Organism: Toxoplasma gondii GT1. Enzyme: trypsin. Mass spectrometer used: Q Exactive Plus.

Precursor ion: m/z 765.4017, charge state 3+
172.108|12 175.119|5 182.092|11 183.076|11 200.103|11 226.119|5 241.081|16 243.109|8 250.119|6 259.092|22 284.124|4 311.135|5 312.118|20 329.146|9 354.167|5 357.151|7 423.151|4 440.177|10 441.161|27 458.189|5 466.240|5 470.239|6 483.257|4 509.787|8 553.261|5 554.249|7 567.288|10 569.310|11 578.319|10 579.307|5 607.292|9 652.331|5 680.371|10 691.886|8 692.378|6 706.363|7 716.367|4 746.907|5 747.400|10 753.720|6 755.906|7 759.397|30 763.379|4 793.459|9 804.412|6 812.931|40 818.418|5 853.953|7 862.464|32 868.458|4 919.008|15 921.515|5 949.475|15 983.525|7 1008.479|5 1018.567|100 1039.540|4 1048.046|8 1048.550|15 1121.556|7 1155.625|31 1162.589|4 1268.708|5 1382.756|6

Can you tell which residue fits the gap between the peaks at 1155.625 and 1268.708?
Difference 113.083, in line with leucine or isoleucine (L/I) (residue mass 113.084).

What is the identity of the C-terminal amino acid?
R, arginine.

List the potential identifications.
QAEELVNQNIHPQIITAGYR
Confidence: 0.99

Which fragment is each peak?
172.108 (a2); 175.119 (y1); 182.092 (b2-H2O); 183.076 (b2-NH3); 200.103 (b2); 226.119 (internal-PQ); 241.081 (internal-EE-H2O); 243.109 (internal-NQ); 259.092 (internal-EE); 311.135 (b3-H2O); 312.118 (b3-NH3); 329.146 (b3); 357.151 (internal-NQN); 440.177 (b4-H2O); 441.161 (b4-NH3); 458.189 (b4); 466.240 (y4); 509.787 (y9^2); 553.261 (b5-H2O); 554.249 (b5-NH3); 567.288 (y5); 569.310 (y10-H2O^2); 578.319 (y10^2); 652.331 (b6-H2O); 680.371 (y6); 691.886 (y12^2); 746.907 (y13-H2O^2); 747.400 (y13-NH3^2); 755.906 (y13^2); 759.397 (p-H2O^3); 793.459 (y7); 804.412 (y14-NH3^2); 812.931 (y14^2); 853.953 (y15-NH3^2); 862.464 (y15^2); 919.008 (y16^2); 921.515 (y8); 983.525 (y17^2); 1008.479 (b9-H2O); 1018.567 (y9); 1039.540 (y18-NH3^2); 1048.046 (y18^2); 1048.550 (y18^2 iso1); 1121.556 (b10-H2O); 1155.625 (y10); 1268.708 (y11); 1382.756 (y12)

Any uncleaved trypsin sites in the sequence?
No missed cleavages.

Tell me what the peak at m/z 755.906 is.
m/z 755.906 is assigned as y13^2, that is, the last 13 residues (QNIHPQIITAGYR), charge 2+.

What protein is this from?
CCT-beta (TGGT1_243710, S7UFS3), residues 116 to 135.

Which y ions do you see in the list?
y1, y4, y5, y6, y7, y8, y9, y10, y11, y12, y13, y14, y15, y16, y17 and y18.